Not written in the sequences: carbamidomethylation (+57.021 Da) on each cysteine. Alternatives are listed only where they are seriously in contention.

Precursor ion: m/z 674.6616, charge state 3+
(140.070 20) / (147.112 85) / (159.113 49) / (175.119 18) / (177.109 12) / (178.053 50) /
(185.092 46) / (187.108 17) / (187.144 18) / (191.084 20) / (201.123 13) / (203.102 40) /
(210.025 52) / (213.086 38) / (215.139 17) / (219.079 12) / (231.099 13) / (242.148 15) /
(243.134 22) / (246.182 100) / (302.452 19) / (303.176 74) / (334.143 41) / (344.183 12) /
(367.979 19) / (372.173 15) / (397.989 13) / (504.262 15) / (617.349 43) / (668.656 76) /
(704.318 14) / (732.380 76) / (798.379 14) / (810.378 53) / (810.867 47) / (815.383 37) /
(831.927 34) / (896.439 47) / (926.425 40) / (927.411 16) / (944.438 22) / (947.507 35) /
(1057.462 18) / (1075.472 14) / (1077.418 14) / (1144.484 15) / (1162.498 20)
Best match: ETEGLRQ[Deamidated]EMSKDLEEVK (95%)
Elemental formula: C83H140N22O34S
Error: +0.3 ppm
Cleavages seen: 11 of 16
Protein match: Apolipoprotein A-I (APOA1, P02647)
Protein positions: 102-118
Neutral mass: 2020.963 Da
Order not shown by the fragments: E1-T2, G4-Q7
Fragment matches:
  147.11 y1
  191.08 int MS-CO
  203.10 a2
  213.09 b2-H2O
  215.14 int LE-CO
  219.08 int MS
  231.10 b2
  243.13 int LE
  246.18 y2
  372.17 int LEE
  504.26 y4
  617.35 y5
  668.66 p-H2O 3+
  732.38 y6
  798.38 b7-NH3
  815.38 b7
  831.93 y14 2+
  896.44 y15 2+
  926.43 b8-H2O
  927.41 b8-NH3
  944.44 b8
  947.51 y8
  1057.46 b9-H2O
  1075.47 b9
  1144.48 b10-H2O
  1162.50 b10

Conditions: Source species: Homo sapiens. Sample conditions: material: depleted plasma; treatment: adalimumab; clinical group: axial spondyloarthritis, non-responder. For digestion, trypsin was used. Spectrometer: Q Exactive HF.